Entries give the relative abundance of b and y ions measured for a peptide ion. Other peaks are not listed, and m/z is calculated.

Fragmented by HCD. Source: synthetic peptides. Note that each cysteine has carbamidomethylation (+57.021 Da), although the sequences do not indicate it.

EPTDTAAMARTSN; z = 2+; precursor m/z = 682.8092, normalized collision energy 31
133.061 10 y1
227.103 5 b2
477.242 18 y4
548.279 36 y5
618.288 12 y12++
679.319 55 y6
750.356 100 y7
821.393 74 y8
922.441 33 y9
1037.468 15 y10
1138.516 15 y11

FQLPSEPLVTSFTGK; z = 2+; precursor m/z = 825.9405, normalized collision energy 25
204.134 1 y2
276.134 85 b2
305.182 1 y3
389.218 33 b3
539.282 2 y5
631.835 25 y12++
640.330 6 y6
688.377 34 y13++
702.346 4 b6
739.398 2 y7
752.406 1 y14++
949.535 20 y9
1078.578 2 y10
1165.610 5 y11
1262.663 100 y12
1375.747 19 y13

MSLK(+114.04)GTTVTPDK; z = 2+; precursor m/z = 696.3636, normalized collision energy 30
147.113 9 y1
219.080 15 b2
262.140 8 y2
332.164 3 b3
359.193 81 y3
460.240 33 y4
517.271 1 b9++
530.785 22 y9++
559.309 6 y5
574.302 19 b4
587.327 33 y10++
630.843 16 y11++
631.323 6 b5
660.356 12 y6
732.371 3 b6
761.404 11 y7
818.425 100 y8
833.419 3 b7
932.487 6 b8
1033.535 9 b9
1060.563 33 y9
1173.647 9 y10
1245.614 1 b11
1260.679 6 y11

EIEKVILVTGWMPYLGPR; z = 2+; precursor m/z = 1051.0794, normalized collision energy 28
175.119 2 y1
243.134 2 b2
272.172 2 y2
329.193 11 y3
372.177 11 b3
442.277 2 y4
500.271 22 b4
599.340 63 b5
605.341 2 y5
702.393 52 y6
712.424 53 b6
825.508 35 b7
833.434 31 y7
865.495 13 y15++
924.576 46 b8
930.016 7 y16++
1019.513 31 y8
1025.624 23 b9
1076.535 75 y9
1082.646 8 b10
1177.582 100 y10
1268.725 9 b11
1276.651 63 y11
1389.735 47 y12
1399.765 10 b12
1502.819 41 y13
1601.887 10 y14

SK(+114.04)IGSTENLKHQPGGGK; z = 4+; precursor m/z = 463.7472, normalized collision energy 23
147.113 1 y1
208.119 24 y5++
222.134 1 b3++
261.156 2 y3
272.148 5 y6++
307.847 1 y9+++
318.177 8 y4
330.177 32 b2
340.677 3 y7++
345.861 10 y10+++
388.876 4 y11+++
404.725 10 y8++
409.206 3 b7++
415.230 55 y5
422.558 7 y12+++
437.233 3 b11+++
443.261 24 b3
451.569 9 y13+++
461.267 14 y9++
466.228 3 b8++
470.576 82 y14+++
479.920 50 b12+++
500.283 4 b4
508.271 100 y15+++
512.271 2 b13+++
518.288 53 y10++
543.289 2 y6
569.292 6 b16+++
582.810 26 y11++
587.315 7 b5
588.983 3 y16+++
633.333 16 y12++
655.347 14 b11++
676.849 24 y13++
680.347 4 y7
688.362 8 b6
705.360 55 y14++
719.376 14 b12++
761.902 5 y15++
817.405 5 b7
931.448 2 b8

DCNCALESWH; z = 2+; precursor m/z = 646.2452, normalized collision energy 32
156.077 100 y1
276.065 18 b2
342.156 8 y2
390.108 5 b3
429.188 16 y3
550.138 4 b4
558.231 14 y4
621.176 2 b5
671.315 13 y5
742.352 14 y6
902.383 6 y7
1016.425 9 y8